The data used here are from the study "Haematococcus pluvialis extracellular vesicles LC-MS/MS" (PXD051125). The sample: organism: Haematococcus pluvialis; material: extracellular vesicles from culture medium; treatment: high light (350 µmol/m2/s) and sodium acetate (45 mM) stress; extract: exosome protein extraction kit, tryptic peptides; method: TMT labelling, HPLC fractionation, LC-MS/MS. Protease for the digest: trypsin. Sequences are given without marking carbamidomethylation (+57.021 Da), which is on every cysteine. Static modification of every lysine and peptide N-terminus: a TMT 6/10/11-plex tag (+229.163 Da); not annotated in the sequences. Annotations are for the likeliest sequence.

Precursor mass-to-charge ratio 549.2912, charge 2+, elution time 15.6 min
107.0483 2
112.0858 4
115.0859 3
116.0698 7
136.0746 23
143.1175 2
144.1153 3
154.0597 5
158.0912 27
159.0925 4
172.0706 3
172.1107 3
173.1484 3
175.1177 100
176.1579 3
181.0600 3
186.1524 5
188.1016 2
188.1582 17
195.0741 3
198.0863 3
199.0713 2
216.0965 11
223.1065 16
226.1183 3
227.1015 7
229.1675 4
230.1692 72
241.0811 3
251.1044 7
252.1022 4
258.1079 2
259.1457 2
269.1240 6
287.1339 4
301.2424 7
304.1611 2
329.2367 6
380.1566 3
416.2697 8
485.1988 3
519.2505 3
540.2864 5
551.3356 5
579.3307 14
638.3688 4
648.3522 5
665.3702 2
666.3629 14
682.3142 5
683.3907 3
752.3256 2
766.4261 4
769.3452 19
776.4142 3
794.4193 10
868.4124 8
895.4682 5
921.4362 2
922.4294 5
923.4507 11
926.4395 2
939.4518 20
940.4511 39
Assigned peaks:
y1 175.1177
y2 304.1611
y4 519.2505
y5 682.3142
y6 769.3452
b1 329.2367
b2 416.2697
b3 579.3307
b4 666.3629
b5 794.4193
b6 923.4507
y1-NH3 158.0912
y2-NH3 287.1339
y6-NH3 752.3256
b4-H2O 648.3522
b5-H2O 776.4142
a1 301.2424
a3 551.3356
a4 638.3688
a5 766.4261
a6 895.4682
p-H2O++ 540.2864
internal-SQ-CO 188.1016
internal-SQ-H2O 198.0863
internal-SQ 216.0965
internal-QE 258.1079
Imm-R-NH3 112.0858
Imm-Y 136.0746
cleaved tag 230.1692
y1-NH3 isotope 159.0925
Top candidate: VSYSQER (confidence 99%)
Modifications: only the fixed ones; Theoretical neutral mass: 1096.5716 Da; Backbone bonds with an ion: 6 of 6; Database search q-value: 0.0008; Neutral mass: 1096.568 Da; Residues the ladder does not order: none